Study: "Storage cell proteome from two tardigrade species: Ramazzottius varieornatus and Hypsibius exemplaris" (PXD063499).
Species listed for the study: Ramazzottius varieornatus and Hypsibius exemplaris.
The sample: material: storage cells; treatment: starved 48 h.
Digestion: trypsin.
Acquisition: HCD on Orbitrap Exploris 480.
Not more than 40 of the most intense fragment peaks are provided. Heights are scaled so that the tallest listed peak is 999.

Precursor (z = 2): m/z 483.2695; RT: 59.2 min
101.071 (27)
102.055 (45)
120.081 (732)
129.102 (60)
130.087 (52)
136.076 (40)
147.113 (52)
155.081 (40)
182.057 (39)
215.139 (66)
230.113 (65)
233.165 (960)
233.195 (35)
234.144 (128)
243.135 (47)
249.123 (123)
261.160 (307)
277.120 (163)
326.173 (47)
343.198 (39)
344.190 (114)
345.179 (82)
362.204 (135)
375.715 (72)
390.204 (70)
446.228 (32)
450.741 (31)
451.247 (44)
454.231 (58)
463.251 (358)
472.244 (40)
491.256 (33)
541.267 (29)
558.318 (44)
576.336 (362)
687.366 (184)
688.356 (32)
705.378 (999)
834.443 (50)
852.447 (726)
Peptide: IFELTQSK
Reliability: firm
PTMs: none; Theoretical neutral mass: 964.5229 Da; Precursor mass error: +1.6 ppm; Intensity explained: 92%; Bonds covered: 7 of 7; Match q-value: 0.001; Protein: Apolipoprotein B-100 (BV898_00099, A0A1W0XEP6); Protein positions: 822-829; Stretches of unproven order: none
Marked peaks: 147.113 y1, 234.144 y2, 362.204 y3, 463.251 y4, 576.336 y5, 705.378 y6, 852.447 y7, 261.160 b2, 390.204 b3, 129.102 y1-H2O, 130.087 y1-NH3, 344.190 y3-H2O, 345.179 y3-NH3, 446.228 y4-NH3, 687.366 y6-H2O, 688.356 y6-NH3, 834.443 y7-H2O, 233.165 a2, 215.139 internal-LT, 230.113 internal-TQ, 243.135 internal-EL, 249.123 internal-FE-CO, 277.120 internal-FE, 343.198 internal-LTQ, 472.244 internal-ELTQ, 101.071 imm Q, 102.055 imm E, 120.081 imm F